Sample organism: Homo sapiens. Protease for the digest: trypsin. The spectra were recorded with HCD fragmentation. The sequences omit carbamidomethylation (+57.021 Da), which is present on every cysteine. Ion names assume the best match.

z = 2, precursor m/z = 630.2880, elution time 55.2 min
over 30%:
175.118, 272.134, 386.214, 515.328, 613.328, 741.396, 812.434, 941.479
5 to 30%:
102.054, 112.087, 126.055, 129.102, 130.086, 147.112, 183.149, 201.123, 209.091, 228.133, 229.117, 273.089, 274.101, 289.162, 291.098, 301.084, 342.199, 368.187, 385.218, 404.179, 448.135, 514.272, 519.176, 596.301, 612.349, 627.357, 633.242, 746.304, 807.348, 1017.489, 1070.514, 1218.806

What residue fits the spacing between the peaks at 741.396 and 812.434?
With a residue mass of 71.037, alanine (A) matches the gap of 71.038.

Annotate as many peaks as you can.
- 175.118: y1
- 289.162: y2
- 386.214: y3
- 514.272: y4
- 627.357: y5
- 741.396: y6
- 812.434: y7
- 941.479: y8
- 1070.514: y9
- 448.135: b3
- 519.176: b4
- 746.304: b6
- 272.134: y2-NH3
- 301.084: b2-H2O
- 291.098: a2
- 228.133: int. NI
- 102.054: immonium E
- 112.087: immonium R-NH3

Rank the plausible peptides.
[+42.0106]-M[+15.9949]EEANIQPNR 0.99

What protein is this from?
Leucine-rich PPR motif-containing protein, mitochondrial (LRPPRC, P42704), residues 188 to 197.

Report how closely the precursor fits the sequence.
Theory gives m/z 630.2879; the error is then +0.2 ppm.